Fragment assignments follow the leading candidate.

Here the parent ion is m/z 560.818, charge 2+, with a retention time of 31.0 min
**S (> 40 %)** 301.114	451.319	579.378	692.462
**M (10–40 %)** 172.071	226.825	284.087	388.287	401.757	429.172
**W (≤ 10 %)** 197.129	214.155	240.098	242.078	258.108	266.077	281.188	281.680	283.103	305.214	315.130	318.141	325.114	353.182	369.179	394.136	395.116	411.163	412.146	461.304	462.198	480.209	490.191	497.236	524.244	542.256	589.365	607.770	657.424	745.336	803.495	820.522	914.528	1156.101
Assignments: y1 = 451.319, y2 = 579.378, y3 = 692.462, y4 = 820.522, b2 = 172.071, b3 = 301.114, b4 = 429.172, b5 = 542.256, y4-NH3 = 803.495, b3-H2O = 283.103, b3-NH3 = 284.087, b4-H2O = 411.163, b4-NH3 = 412.146, b5-H2O = 524.244, int EQ-H2O = 240.098, int EQ = 258.108, int GEQ = 315.130, intact tag = 305.214
Proposed peptides: {"NGEQIQK[+304.2071]": "almost certain"}
Calculated mass: 1119.6209 Da; Bonds covered: 5 of 6; Source protein: Uncharacterized conserved (Bd1075, Q6MNZ7); Protein positions: 67-73; Organism: Bdellovibrio bacteriovorus; Observed mass: 1119.621 Da; Order not shown by the fragments: N1-G2

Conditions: The peptides come from proteins digested with trypsin. These spectra were measured on Orbitrap Fusion Lumos.